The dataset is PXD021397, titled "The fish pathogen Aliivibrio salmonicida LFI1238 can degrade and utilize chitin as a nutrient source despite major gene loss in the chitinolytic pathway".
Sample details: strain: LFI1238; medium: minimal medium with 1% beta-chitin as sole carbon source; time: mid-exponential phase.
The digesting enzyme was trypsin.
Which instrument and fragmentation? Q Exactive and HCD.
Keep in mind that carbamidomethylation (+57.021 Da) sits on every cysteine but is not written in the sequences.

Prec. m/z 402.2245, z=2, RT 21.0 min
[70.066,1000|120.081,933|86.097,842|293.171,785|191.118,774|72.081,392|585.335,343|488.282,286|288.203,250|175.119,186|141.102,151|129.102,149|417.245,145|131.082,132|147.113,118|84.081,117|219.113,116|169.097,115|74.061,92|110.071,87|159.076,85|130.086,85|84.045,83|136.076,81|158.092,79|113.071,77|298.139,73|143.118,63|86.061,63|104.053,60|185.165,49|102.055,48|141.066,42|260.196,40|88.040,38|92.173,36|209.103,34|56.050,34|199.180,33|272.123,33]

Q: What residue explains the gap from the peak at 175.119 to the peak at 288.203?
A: Subtraction gives 113.084, which matches the residue mass of leucine or isoleucine (L/I) (113.084).

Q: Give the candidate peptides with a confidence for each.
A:
1. AFPAEIR - 99%

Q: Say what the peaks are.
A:
* 70.066 = imm P
* 120.081 = imm F
* 86.097 = imm L/I
* 293.171 = y5 2+
* 191.118 = a2
* 585.335 = y5
* 488.282 = y4
* 288.203 = y2
* 175.119 = y1
* 141.102 = internal PA-CO
* 417.245 = y3
* 219.113 = b2
* 169.097 = internal PA
* 84.045 = imm E-H2O
* 158.092 = y1-NH3
* 298.139 = internal PAE
* 102.055 = imm E

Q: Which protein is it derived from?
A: Glutamine--tRNA ligase (glnS, B6EHL7), residues 466 to 472.

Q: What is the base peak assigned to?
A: m/z 70.066 is due to imm P, that is, the immonium ion of proline.